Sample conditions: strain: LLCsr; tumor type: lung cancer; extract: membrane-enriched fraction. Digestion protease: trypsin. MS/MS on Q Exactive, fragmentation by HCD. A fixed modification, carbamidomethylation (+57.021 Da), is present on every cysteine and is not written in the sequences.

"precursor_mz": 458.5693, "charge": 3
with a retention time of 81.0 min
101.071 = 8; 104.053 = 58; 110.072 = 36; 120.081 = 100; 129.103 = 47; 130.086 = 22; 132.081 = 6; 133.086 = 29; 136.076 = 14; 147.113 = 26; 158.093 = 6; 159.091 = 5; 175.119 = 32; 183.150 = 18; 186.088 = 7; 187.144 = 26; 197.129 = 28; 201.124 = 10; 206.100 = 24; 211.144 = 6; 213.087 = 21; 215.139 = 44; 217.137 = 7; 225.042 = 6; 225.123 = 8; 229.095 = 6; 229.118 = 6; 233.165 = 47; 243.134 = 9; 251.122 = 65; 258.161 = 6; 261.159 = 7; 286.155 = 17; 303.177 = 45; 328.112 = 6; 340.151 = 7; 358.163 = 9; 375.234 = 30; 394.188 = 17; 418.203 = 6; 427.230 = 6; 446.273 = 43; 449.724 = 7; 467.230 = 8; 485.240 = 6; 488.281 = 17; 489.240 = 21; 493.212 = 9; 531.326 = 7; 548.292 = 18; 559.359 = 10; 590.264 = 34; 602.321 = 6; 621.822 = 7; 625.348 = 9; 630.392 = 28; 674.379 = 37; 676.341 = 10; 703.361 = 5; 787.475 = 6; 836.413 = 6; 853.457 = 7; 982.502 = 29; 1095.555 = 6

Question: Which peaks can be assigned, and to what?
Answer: 120.081 F immonium, 251.122 a2, 104.053 M immonium, 129.103 y1-18, 110.072 H immonium, 982.502 y8, 147.113 y1, 130.086 y1-17, 548.292 y9^2, 488.281 y4, 358.163 internal IED, 625.348 y5, 621.822 y10^2, 853.457 y7, 340.151 internal IED-18, 261.159 y2, 427.230 y7^2, 836.413 y7-17

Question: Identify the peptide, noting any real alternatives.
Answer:
1) MFIEDLHNLNK: near certain, 99%